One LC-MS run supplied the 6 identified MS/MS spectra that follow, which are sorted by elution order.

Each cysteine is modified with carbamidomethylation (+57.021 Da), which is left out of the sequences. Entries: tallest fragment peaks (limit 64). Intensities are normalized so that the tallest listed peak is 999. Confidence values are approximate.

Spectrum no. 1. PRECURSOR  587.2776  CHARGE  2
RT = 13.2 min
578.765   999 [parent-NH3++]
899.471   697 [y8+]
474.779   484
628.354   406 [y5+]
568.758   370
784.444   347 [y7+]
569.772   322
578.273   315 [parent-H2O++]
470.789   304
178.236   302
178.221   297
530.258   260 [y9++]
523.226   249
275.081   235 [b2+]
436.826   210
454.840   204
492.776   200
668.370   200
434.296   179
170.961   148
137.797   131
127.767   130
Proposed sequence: NCDGVSTHRK
Probability: 0.90
Alternatives: none found

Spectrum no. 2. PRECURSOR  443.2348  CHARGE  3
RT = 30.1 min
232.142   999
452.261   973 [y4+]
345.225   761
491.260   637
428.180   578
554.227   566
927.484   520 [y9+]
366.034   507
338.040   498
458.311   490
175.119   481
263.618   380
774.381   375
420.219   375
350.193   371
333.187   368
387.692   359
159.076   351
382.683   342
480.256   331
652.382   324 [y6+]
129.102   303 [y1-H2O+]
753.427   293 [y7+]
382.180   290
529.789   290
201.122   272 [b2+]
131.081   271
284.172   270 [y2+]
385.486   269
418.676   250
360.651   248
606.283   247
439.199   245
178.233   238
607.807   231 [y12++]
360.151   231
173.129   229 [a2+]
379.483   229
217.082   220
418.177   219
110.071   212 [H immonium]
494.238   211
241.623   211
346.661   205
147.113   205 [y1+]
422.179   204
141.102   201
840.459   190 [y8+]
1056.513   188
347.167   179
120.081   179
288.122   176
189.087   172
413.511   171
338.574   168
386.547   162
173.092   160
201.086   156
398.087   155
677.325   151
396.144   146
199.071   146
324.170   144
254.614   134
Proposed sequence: ISAESSTSLPAHK
Probability: 0.99
Alternatives: none found

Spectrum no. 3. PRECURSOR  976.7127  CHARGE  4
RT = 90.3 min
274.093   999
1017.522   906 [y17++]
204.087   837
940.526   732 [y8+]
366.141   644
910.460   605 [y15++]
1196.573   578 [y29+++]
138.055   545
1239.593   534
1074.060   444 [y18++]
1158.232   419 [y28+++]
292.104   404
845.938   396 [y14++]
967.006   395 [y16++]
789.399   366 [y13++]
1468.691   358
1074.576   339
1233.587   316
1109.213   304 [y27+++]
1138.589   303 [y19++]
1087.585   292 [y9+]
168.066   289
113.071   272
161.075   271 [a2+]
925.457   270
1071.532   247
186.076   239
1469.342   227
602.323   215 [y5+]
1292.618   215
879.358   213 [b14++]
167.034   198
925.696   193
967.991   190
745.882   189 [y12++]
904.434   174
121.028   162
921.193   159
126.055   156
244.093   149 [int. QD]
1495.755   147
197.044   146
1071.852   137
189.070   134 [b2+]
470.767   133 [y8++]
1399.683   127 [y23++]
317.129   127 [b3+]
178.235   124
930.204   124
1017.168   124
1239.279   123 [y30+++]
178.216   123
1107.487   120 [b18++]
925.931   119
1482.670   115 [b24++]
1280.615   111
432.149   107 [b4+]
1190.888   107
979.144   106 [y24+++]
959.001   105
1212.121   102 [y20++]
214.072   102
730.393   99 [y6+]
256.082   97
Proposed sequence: GMQDFNYLHTNCFEITLELSCDKFPLQGELQR
Probability: 0.99
Alternatives: none found

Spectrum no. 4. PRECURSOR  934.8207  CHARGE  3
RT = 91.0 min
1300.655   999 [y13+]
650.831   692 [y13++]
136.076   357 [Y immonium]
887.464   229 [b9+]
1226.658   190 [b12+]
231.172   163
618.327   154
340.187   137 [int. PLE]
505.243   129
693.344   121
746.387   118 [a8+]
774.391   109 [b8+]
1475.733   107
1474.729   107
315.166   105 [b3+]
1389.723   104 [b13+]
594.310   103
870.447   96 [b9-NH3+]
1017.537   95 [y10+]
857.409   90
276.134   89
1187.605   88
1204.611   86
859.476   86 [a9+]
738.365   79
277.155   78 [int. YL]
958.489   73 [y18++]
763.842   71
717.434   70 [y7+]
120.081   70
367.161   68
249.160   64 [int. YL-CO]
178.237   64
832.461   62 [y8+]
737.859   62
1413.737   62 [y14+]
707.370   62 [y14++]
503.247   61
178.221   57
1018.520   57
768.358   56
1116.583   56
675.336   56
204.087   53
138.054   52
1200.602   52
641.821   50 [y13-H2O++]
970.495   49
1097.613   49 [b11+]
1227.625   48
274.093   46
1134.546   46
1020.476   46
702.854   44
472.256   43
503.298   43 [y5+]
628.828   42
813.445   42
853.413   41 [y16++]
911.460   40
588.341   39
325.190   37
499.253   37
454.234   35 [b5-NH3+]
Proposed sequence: SNLVGM[Oxidation]GVIPLEYLPGENADTLGLTGR
Probability: 0.90
Alternatives: none found

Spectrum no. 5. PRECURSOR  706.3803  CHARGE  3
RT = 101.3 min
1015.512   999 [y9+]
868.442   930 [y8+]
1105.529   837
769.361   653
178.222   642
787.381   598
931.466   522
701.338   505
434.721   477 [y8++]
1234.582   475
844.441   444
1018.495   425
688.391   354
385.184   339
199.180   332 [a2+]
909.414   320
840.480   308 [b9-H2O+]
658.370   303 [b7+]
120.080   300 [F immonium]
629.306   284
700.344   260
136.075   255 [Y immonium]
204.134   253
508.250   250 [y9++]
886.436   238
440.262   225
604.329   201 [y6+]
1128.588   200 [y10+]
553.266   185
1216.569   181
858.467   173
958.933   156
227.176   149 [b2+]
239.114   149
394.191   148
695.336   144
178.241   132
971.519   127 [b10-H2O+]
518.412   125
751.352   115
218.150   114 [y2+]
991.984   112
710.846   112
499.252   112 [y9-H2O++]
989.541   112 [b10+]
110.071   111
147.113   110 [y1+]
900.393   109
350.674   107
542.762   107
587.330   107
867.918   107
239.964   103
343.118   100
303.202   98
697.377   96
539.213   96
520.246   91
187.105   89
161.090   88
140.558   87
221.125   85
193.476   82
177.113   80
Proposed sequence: ILSSSGILSMLFYTDSAIAK
Probability: 0.90
Alternatives: none found

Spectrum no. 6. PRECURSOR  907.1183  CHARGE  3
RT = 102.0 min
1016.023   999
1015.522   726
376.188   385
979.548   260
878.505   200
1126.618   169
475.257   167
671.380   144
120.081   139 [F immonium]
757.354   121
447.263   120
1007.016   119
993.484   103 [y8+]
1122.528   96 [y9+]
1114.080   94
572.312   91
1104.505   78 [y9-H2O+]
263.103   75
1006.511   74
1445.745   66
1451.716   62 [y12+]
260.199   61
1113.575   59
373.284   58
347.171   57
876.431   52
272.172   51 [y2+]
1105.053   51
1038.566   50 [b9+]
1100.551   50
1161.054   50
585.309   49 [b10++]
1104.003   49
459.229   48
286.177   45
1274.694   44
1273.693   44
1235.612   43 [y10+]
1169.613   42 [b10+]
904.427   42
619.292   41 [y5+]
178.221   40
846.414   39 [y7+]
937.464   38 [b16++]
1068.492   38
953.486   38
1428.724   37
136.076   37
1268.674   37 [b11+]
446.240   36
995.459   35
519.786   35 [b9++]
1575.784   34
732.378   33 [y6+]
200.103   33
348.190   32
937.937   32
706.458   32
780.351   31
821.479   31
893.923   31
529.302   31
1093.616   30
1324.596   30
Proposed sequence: SDRIPQILDMVSELEFNLDTMPR
Probability: 0.90
Alternatives: none found

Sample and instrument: Enzyme used for proteolysis: trypsin. Acquired on Orbitrap Fusion Lumos with HCD.